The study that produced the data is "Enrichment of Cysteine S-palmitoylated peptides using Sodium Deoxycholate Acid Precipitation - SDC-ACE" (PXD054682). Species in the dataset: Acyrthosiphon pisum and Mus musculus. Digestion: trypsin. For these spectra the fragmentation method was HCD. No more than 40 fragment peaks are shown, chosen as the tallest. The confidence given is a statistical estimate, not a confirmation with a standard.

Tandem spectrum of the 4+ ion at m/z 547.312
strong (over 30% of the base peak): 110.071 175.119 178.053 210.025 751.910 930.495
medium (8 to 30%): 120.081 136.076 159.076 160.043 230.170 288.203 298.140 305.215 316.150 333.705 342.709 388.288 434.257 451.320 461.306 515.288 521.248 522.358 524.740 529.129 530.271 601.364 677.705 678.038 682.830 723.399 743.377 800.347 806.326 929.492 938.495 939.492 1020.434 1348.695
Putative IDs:
* NK[+304.2071]HGEDSC[+57.0215]K[+304.2071]AK[+304.2071] [0.99]
Formula: C74[13C]21H159N21[15N]6O28S; Theoretical neutral mass: 2185.2095 Da; Share of listed intensity explained: 31%; Cleavages seen: 5 of 10; Source protein: Titin (Ttn, A2ASS6); Species: Mus musculus; Residues whose order the peaks leave open: N1-H3, E5-D6, S7-K9
Annotation: 110.071 -> immonium H; 305.215 -> whole tag; 333.705 -> b3-H2O++; 342.709 -> b3++; 451.320 -> y1; 522.358 -> y2; 601.364 -> y5++; 723.399 -> y7++; 751.910 -> y8++